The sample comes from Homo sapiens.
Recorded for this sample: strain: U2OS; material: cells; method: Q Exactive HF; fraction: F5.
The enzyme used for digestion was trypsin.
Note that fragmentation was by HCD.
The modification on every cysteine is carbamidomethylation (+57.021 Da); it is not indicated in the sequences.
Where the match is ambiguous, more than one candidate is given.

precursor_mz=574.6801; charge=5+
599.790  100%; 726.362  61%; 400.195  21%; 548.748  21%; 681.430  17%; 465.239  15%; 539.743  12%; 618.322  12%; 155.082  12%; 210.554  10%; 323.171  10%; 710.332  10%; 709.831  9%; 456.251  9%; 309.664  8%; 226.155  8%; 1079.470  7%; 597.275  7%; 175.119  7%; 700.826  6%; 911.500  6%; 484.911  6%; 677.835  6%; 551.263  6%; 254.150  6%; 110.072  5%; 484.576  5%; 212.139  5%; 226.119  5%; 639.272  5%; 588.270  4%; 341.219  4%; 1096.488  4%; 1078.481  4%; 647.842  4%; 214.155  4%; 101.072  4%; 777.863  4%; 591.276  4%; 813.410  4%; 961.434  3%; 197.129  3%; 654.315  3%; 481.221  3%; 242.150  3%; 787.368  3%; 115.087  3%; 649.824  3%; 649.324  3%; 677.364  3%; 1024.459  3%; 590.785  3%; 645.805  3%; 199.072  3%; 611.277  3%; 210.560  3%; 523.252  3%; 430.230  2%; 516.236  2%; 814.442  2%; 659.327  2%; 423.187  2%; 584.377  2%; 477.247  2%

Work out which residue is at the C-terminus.
R = arginine.

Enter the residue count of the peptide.
25 residues long.

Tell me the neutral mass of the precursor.
Multiplying (m/z − 1.00728) by 5 gives a neutral mass of 2868.364 Da.

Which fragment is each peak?
y1: 175.119
y5: 659.327
y7++: 465.239
y9++: 551.263
y10++: 599.790
y10+++: 400.195
y11++: 649.324
y12++: 677.835
y13++: 726.362
y13+++: 484.576
b2: 242.150
b9: 1096.488
b9++: 548.748
b10++: 597.275
b11++: 645.805
b12++: 709.831
y10-H2O++: 590.785
y10-NH3++: 591.276
b9-H2O: 1078.481
b9-NH3: 1079.470
b9-H2O++: 539.743
b10-H2O++: 588.270
b12-H2O++: 700.826
b14-H2O++: 777.863
a1: 101.072
a2: 214.155
internal PG: 155.082
internal VP: 197.129
internal PQ: 226.119
internal PGV: 254.150
internal PPQ: 323.171
internal PPQPG: 477.247
internal PGVPGD: 523.252
internal PCHPF: 639.272
imm H: 110.072
y13+++ isotope: 484.911
y11++ isotope: 649.824
b12++ isotope: 710.332

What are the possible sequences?
QLSEPCHPFPPQPGVPGDNRPSYHR 99%

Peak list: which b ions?
b2, b9, b10, b11 and b12.

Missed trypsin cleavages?
The peptide contains none.